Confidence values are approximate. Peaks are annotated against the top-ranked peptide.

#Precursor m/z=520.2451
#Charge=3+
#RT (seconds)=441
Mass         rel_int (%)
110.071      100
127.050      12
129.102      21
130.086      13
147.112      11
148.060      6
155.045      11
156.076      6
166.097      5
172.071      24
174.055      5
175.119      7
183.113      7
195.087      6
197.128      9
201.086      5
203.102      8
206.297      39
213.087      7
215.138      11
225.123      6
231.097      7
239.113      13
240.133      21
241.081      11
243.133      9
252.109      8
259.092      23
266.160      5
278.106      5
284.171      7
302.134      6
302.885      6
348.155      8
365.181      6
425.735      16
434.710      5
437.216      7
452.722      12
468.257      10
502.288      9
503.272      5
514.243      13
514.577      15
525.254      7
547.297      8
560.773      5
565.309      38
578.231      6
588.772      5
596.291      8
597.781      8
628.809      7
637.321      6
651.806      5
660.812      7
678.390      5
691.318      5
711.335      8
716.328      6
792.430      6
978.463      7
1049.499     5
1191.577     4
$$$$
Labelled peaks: y(1) +K at 147.112 | y(2) +W[Dioxidation] at 365.181 | y(7) at 978.463 | y(8) +A at 1049.499 | y(8) 2+ at 525.254 | y(9) 2+ +A at 560.773 | y(10) +A at 1191.577 | y(10) 2+ at 596.291 | y(11) 2+ +E at 660.812 | y(12) 2+ +T at 711.335 | b(2) +HT at 239.113 | b(11) 2+ at 597.781 | y(1)-H2O at 129.102 | y(1)-NH3 at 130.086 | y(2)-NH3 at 348.155 | y(11)-H2O 2+ at 651.806 | b(11)-H2O 2+ at 588.772 | precursor-H2O 3+ at 514.243 | TEA internal at 302.134 | immonium H at 110.071 | precursor-H2O 3+ 13C at 514.577
Candidate: HTEAAAAQREEW[Dioxidation]K 0.90
Elemental formula: C65H99N21O24
Calculated monoisotopic mass: 1557.7172 Da
Precursor mass error: -2.4 ppm
Bond coverage: 8 of 12
From protein: Heterogeneous nuclear ribonucleoprotein D0 (Hnrnpd, Q60668)
Position in protein: 86-98
Measured neutral mass: 1557.713 Da

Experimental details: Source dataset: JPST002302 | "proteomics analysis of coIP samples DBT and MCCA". Sample origin: Mus musculus. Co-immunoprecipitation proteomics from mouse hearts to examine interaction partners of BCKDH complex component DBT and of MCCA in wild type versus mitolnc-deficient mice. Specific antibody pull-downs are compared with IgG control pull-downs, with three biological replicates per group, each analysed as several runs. Recorded for this sample: genotype: wild type; treatment: anti-MCCA antibody pull-down. The enzyme used for digestion was trypsin. Acquisition: HCD on Q Exactive.